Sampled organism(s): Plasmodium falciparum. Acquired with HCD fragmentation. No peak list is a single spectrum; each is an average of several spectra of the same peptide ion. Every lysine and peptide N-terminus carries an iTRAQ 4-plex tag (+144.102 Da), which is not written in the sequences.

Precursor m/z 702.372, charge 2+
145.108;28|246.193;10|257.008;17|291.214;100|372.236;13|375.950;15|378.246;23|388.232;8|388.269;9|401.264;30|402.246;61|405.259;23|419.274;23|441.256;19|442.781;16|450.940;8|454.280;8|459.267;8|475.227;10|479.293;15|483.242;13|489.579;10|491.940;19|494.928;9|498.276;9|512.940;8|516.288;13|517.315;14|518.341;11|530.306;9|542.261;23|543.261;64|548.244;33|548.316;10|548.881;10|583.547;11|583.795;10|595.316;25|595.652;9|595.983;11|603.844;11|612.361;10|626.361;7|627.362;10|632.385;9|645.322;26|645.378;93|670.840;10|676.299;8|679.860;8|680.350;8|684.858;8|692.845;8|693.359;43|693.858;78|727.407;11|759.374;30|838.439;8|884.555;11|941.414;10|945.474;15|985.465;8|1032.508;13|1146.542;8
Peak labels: 145.11 is tag ion | 291.21 is y1 | 372.24 is b2 | 401.26 is y2-H2O | 402.25 is y2-NH3 | 419.27 is y2 | 441.26 is b3-H2O | 459.27 is b3 | 498.28 is b4-H2O | 516.29 is b4 | 530.31 is y3-H2O | 548.32 is y3 | 627.36 is y4-H2O | 645.32 is b5 | 693.36 is prec-H2O^2 | 693.86 is prec-NH3^2 | 759.37 is b6 | 945.47 is y7 | 985.47 is b8 | 1032.51 is y8 | 1146.54 is y9
Leading candidate: LNSGENPEQK
Confidence: 99%
PTMs: only the fixed ones; Explained intensity: 46%; Cleavages seen: 9 of 9